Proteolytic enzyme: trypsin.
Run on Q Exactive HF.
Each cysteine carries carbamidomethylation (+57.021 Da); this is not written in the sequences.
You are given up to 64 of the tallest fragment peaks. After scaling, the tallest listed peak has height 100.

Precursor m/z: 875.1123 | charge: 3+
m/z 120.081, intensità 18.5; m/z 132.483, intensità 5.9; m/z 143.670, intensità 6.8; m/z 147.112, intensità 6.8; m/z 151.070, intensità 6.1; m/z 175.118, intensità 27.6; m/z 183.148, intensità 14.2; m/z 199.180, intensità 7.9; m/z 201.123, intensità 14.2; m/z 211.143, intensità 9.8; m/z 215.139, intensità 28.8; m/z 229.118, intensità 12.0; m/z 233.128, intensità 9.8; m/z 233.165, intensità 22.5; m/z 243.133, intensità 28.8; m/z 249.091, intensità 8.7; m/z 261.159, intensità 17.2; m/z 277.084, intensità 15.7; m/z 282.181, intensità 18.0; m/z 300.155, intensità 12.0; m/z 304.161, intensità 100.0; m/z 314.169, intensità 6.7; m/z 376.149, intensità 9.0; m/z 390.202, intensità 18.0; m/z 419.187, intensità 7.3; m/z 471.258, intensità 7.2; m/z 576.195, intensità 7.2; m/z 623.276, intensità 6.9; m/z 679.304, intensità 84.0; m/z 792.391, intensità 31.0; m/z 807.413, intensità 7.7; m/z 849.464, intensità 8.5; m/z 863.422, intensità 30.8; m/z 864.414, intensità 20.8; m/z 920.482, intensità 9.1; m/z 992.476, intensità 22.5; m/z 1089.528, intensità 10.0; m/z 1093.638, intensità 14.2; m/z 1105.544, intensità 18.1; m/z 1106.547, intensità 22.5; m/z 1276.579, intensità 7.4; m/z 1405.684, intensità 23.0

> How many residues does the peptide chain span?
It contains 23 residues.

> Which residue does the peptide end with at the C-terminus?
Arginine, symbol R.

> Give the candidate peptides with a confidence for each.
ELLQDLHAADIADILEALPYDER (secure)

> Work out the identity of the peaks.
175.12: y1
183.15: int(LP-CO)
201.12: int(DL-CO)
211.14: int(LP)
215.14: a2
229.12: int(DL)
243.13: b2
282.18: int(ALP)
300.16: int(ADI)
304.16: y2
314.17: int(LEA)
376.15: int(PYD)
419.19: y3
679.30: y5
792.39: y6
863.42: y7
920.48: b8
992.48: y8
1089.53: b10-NH3
1105.54: y9
1106.55: b10
1405.68: b13

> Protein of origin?
Magnesium transporter MgtE (PMI1580, B4EY94, Proteus mirabilis), residues 66 to 88.

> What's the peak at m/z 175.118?
The peak at m/z 175.118 is y1: the last residue (R), charge 1+.